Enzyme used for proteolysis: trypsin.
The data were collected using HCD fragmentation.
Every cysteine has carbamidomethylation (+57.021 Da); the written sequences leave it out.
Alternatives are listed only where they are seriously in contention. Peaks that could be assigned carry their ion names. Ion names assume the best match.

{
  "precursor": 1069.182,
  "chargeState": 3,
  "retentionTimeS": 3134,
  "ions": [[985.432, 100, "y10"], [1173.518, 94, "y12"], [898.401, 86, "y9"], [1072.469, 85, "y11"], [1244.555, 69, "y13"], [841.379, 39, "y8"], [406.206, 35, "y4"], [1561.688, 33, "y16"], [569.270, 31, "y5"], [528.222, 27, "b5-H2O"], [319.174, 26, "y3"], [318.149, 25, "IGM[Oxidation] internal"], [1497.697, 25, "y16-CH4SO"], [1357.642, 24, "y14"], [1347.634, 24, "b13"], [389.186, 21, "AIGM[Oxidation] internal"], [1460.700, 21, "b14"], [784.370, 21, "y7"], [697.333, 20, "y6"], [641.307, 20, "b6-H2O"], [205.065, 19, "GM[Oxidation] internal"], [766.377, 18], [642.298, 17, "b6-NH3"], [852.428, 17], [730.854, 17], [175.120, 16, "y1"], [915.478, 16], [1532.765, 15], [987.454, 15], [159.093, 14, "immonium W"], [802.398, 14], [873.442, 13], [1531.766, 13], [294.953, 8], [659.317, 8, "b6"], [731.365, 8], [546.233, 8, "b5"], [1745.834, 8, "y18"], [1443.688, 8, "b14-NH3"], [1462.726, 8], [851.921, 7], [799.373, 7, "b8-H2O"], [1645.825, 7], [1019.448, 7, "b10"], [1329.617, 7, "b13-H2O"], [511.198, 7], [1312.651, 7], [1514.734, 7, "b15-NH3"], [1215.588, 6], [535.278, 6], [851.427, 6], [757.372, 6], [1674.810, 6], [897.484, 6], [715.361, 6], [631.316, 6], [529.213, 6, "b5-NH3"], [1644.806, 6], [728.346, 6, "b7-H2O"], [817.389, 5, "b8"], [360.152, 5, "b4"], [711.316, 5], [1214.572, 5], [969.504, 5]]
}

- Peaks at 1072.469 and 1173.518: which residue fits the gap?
  With a residue mass of 101.048, threonine (T) matches the gap of 101.049.

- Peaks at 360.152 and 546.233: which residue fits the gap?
  The difference is 186.081, which corresponds to tryptophan (W), residue mass 186.079.

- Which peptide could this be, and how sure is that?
    SNGTWLSASDLTNIAIGM[Oxidation]LATSSGGSQYSGSR	high, 99%

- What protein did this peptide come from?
  Transcription factor Dp family member 3 (TFDP3, Q5H9I0), residues 348 to 379.